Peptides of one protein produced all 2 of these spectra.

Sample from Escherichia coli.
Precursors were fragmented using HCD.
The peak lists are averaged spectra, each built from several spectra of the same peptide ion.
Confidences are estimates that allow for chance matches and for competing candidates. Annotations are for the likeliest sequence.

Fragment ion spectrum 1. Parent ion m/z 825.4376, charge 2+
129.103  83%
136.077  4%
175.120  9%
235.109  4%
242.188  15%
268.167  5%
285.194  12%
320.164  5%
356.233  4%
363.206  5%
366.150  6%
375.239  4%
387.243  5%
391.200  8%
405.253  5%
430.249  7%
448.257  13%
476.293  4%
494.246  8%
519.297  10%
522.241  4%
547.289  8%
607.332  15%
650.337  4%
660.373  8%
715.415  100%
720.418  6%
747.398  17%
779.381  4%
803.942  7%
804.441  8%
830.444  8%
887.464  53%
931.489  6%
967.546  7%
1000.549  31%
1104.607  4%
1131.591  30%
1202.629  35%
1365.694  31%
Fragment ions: y1 = 175.120 | y7 = 715.415 | y8 = 830.444 | y9 = 887.464 | y10 = 1000.549 | y11 = 1131.591 | y12 = 1202.629 | y13 = 1365.694 | y14^2+ = 747.398 | b2 = 285.194 | b3 = 448.257 | b4 = 519.297 | b5 = 650.337 | b2-NH3 = 268.167 | b3-H2O = 430.249 | a1 = 129.103 | int YA = 235.109 | int KYA = 363.206 | int YAM = 366.150 | int KYAM = 494.246 | imm Y = 136.077
Best match: (carb)-IKYAMIGDPTGALTR, probability 95%

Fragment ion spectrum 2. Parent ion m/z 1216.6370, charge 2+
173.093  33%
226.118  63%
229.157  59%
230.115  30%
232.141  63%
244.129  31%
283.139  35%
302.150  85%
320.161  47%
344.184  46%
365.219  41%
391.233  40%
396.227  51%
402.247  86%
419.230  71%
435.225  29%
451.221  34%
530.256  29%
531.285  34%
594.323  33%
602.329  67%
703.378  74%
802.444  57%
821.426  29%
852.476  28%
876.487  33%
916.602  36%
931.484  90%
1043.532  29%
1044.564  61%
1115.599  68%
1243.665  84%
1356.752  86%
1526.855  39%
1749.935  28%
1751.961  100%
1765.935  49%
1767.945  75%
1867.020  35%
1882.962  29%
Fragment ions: y2 = 232.141 | y4 = 402.247 | y5 = 531.285 | y6 = 602.329 | y7 = 703.378 | y8 = 802.444 | y9 = 931.484 | y10 = 1044.564 | y11 = 1115.599 | y12 = 1243.665 | y13 = 1356.752 | y15 = 1526.855 | y17 = 1751.961 | y17^2+ = 876.487 | b2 = 173.093 | int PQ = 226.118 | int PQG = 283.139 | int PQGI = 396.227
Best match: ATF(triox)VVDPQGIIQAIEVTAEGIGR, probability 99%

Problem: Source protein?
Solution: Alkyl hydroperoxide reductase C (ahpC, P0AE08).

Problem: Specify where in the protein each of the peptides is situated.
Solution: IKYAMIGDPTGALTR (92-106), ATFVVDPQGIIQAIEVTAEGIGR (121-143).

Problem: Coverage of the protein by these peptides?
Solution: 38/187 residues (20%).